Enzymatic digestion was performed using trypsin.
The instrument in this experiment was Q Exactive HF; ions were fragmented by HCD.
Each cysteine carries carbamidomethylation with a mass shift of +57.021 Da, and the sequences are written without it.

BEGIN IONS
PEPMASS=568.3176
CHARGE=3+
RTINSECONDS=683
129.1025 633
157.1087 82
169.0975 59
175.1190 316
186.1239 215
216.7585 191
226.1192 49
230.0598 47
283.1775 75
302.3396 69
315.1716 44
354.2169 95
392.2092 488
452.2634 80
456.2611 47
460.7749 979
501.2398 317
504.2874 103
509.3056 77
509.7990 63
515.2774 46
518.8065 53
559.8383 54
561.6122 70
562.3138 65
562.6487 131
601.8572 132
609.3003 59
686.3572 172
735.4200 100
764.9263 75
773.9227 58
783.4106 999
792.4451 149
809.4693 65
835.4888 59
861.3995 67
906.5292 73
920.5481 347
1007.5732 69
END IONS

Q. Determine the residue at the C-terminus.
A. The residue is arginine (R).

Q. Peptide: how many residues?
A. Its length is 16 residues.

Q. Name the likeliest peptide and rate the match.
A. RPQGKPAGKPGKPNDR
Confidence: 99%

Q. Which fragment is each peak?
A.
m/z 157.1087: y(1)-18
m/z 169.0975: internal PA
m/z 175.1190: y(1)
m/z 186.1239: internal GK
m/z 226.1192: internal PQ
m/z 283.1775: internal GKP
m/z 315.1716: y(5)^2+
m/z 392.2092: y(7)^2+
m/z 452.2634: b(9)-17^2+
m/z 456.2611: y(8)^2+
m/z 460.7749: b(9)^2+
m/z 501.2398: y(4)
m/z 509.3056: b(10)^2+
m/z 562.3138: precursor-18^3+
m/z 562.6487: precursor-17^3+
m/z 601.8572: b(12)^2+
m/z 609.3003: internal PGKPND
m/z 686.3572: y(6)
m/z 735.4200: b(7)
m/z 764.9263: b(15)^2+
m/z 773.9227: y(15)^2+
m/z 783.4106: y(7)
m/z 792.4451: b(8)
m/z 920.5481: b(9)

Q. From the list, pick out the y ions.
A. y1, y4, y5, y6, y7, y8 and y15.